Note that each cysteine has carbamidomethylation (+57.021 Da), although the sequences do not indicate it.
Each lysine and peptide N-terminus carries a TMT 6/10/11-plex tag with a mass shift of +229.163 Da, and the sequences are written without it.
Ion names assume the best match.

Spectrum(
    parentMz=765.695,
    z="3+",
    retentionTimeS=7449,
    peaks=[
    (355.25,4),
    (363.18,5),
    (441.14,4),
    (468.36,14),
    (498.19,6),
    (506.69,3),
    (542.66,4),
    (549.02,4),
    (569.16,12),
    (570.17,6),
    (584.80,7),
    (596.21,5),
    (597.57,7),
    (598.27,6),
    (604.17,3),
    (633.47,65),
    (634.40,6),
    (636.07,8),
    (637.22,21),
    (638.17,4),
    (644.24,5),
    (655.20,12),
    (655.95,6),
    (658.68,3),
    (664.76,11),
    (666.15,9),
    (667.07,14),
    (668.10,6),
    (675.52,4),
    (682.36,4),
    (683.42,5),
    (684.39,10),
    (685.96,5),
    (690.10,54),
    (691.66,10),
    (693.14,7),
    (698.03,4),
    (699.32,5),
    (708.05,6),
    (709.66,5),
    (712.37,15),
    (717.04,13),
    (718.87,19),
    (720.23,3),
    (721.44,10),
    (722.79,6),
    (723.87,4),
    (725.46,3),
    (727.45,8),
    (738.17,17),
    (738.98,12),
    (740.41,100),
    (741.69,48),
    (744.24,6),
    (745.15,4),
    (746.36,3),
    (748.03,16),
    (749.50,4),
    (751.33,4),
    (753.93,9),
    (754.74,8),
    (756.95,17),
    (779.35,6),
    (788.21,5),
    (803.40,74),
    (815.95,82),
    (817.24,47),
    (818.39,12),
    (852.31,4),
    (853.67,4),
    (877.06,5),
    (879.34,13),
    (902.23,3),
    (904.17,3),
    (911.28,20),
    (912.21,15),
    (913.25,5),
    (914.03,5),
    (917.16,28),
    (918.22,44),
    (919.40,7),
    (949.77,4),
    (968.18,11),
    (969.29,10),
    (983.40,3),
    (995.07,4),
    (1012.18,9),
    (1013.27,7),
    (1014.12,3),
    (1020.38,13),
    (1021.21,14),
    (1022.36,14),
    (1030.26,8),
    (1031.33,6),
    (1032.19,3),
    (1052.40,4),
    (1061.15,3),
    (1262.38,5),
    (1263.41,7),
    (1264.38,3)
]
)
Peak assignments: 633.47 is b11^2, 655.20 is y11-H2O^2, 666.15 is b6-H3PO4, 690.10 is b12^2, 693.14 is b5, 718.87 is y5, 740.41 is b13^2, 815.95 is y6, 911.28 is b7, 912.21 is b7 iso1, 917.16 is y7, 968.18 is b8, 1012.18 is y8-H2O or b18-H3PO4^2, 1030.26 is y8, 1031.33 is y8 iso1
Possible identities: {"AGS(+79.97)APAFGPEALTPDWENR": 0.99}
Calculated monoisotopic mass: 2294.0572 Da | Cleavages seen: 7 of 18 | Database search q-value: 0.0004 | Protein's organism: Mus musculus | Measured neutral mass: 2294.063 Da | Order not shown by the fragments: A1-P5, A6-F7, P9-A11, D15-R19

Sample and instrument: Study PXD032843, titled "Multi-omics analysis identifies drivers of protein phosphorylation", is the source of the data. Material from Mus musculus was analysed. Recorded for this sample: strain: Collaborative Cross strains (mixed in multiplex); material: liver; treatment: fasted 6 hours; extract: Fe-NTA phosphopeptide enrichment; multiplexed samples: male and female mice of 58 Collaborative Cross strains plus pooled reference. Digested with trypsin. Fragmentation technique: CID. The fragment scans are low resolution (about ±0.5 m/z).